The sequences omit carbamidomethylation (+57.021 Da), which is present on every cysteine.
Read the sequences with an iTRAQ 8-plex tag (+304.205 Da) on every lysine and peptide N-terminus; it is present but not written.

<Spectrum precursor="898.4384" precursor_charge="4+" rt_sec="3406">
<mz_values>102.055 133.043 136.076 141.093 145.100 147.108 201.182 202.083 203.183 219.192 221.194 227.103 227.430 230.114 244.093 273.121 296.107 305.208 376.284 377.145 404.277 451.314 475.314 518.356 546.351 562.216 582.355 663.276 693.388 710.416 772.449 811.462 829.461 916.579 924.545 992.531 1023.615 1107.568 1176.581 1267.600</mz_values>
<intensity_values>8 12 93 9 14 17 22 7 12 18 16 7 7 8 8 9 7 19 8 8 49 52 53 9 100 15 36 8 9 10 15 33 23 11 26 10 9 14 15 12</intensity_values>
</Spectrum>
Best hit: VAAPEGYDCYFDNVGGEFSNAVITQMK
Probability correct: 99%
Close rivals: -
PTMs: only the fixed ones | Elemental formula: C145[13C]14H240N38[15N]2O50S2 | Calculated monoisotopic mass: 3589.7319 Da | Mass error: -2.1 ppm
Interpreted peaks:
mz,ion
451.314,y1 +K
582.355,y2 +M
710.416,y3 +Q
811.462,y4 +T
924.545,y5 +I
1023.615,y6 +V
404.277,b1 +V
475.314,b2 +A
546.351,b3 +A
772.449,b5 +PE
829.461,b6 +G
992.531,b7 +Y
1107.568,b8 +D
1267.600,b9 +C
693.388,y3-NH3
376.284,a1
518.356,a3
202.083,int(SN)
227.103,int(PE)
230.114,int(TQ)
244.093,int(GGE)
377.145,int(FDN)
562.216,int(PEGYD)
102.055,immonium E
133.043,immonium C(cam)
136.076,immonium Y

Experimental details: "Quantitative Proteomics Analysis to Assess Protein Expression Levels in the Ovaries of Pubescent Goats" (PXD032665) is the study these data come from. The sample comes from Capra hircus. Sample conditions: strain: Anhui white goat; material: ovary; itraq mix: prepubertal and pubertal ovaries. Cleavage enzyme: trypsin. The measurements were made on Q Exactive HF.